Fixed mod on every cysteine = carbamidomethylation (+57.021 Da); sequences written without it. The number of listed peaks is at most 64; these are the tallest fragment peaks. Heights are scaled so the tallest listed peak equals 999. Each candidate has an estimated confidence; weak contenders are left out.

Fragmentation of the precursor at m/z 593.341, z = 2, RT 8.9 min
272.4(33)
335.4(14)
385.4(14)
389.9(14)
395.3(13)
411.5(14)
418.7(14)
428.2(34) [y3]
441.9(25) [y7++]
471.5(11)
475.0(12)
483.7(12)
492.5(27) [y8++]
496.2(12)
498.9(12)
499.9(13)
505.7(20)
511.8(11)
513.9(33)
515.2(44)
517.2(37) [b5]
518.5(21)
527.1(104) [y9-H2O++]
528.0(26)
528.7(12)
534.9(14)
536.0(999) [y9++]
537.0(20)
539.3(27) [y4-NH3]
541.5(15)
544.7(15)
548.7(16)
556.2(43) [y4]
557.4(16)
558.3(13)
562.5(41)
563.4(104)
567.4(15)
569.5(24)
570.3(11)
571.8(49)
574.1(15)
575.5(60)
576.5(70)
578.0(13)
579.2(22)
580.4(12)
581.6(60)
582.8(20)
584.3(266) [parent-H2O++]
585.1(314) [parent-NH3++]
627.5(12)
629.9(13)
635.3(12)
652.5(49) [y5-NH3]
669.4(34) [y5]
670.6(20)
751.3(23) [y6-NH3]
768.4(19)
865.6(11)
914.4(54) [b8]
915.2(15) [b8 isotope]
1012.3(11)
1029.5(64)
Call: DSTNVIKRPR (confident, 99%)
Elemental formula: C49H88N18O16
Theoretical neutral mass: 1184.6626 Da
Explained intensity: 64%
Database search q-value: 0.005
Protein match: Large ribosomal subunit assembly factor BipA (bipA, A0A2T5IRC9)
Residues: 556-565
Taxon: Trichococcus patagoniensis
Order taken from the database: N4-V5, P9-R10

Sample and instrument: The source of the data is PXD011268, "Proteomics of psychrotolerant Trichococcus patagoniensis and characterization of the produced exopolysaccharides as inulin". Organism(s): Trichococcus patagoniensis. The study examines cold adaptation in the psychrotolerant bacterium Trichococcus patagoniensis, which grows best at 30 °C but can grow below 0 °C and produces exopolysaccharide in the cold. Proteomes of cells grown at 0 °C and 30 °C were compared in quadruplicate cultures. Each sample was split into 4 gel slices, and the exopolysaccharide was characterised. Sample details: strain: DSM 18806T; material: cells; treatment: growth at 0 °C; extract: French press lysate, in-gel tryptic digest; fraction: gel slice b. Enzyme used for proteolysis: trypsin. Instrument and fragmentation method: LTQ Orbitrap, CID. Fragment m/z values are accurate only to about 0.5.